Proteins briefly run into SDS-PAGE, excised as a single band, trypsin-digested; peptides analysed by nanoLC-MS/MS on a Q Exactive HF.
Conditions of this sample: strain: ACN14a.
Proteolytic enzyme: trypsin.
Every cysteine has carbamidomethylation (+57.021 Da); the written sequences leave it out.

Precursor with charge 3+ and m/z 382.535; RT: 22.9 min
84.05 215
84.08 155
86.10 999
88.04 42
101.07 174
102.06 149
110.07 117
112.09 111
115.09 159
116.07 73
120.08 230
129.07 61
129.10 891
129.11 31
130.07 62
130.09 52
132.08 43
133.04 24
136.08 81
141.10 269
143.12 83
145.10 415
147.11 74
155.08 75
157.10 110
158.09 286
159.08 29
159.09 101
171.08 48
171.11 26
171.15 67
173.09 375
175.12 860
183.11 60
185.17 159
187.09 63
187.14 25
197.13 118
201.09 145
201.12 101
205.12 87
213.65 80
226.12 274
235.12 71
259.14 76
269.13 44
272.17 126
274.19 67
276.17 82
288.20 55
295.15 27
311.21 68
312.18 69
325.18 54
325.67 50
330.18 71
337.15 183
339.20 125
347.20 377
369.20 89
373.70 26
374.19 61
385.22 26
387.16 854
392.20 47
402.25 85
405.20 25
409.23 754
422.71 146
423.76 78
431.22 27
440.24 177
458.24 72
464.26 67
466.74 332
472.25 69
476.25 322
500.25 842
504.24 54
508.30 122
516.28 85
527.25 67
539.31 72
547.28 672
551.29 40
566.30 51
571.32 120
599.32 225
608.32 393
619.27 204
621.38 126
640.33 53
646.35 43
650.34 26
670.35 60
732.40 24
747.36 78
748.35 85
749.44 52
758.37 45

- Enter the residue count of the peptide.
  It contains 10 residues.

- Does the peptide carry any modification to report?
  No, nothing to report.

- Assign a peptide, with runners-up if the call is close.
  RDDLVAEATR, 0.99

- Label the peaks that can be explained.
  84.05 imm E-H2O, 86.10 imm L/I, 88.04 imm D, 102.06 imm E, 112.09 imm R-NH3, 129.11 a1, 158.09 y1-NH3, 175.12 y1, 259.14 y2-NH3, 276.17 y2, 330.18 y3-NH3, 347.20 y3, 387.16 b3, 458.24 y4-H2O, 472.25 a4, 476.25 y4, 500.25 b4, 547.28 y5, 571.32 a5, 599.32 b5, 646.35 y6, 670.35 b6
Apparently also in the isolation window: TAEPQLVPHR [z=3] - 173.09 b2, 409.23 y3, 527.25 b5, 621.38 y5, 640.33 b6, 749.44 y6